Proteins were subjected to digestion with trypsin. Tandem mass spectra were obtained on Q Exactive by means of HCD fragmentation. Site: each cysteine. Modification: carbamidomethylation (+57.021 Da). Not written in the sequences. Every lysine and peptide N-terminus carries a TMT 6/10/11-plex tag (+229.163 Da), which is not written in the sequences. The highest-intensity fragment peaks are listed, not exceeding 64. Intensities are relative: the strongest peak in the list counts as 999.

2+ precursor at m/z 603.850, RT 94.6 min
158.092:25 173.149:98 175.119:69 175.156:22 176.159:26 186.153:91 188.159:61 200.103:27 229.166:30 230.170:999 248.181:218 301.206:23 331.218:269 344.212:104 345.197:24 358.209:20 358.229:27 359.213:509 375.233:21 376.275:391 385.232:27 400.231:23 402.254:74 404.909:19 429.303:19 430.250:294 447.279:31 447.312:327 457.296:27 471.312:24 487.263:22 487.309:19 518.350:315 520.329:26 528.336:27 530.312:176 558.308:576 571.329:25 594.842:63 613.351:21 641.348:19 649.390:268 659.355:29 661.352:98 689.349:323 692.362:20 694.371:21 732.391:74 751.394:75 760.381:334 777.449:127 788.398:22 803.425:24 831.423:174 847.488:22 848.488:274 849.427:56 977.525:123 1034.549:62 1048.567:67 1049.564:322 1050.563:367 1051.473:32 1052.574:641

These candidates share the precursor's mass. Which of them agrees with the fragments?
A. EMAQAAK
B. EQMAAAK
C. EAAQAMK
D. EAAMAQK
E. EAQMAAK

The answer is E, EAQMAAK. Matching b and y ions: 8 for A, 9 for B, 6 for C, 6 for D and 12 for E.

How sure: confident, 99%
Peak identities:
200.103  AQ internal
230.170  tag ion
331.218  a1
359.213  b1
376.275  y1
402.254  a2
429.303  y2-H2O
430.250  b2
447.312  y2
518.350  y3
530.312  a3
558.308  b3
594.842  precursor-H2O++
649.390  y4
661.352  a4
689.349  b4
732.391  a5
760.381  b5
777.449  y5
803.425  a6
831.423  b6
848.488  y6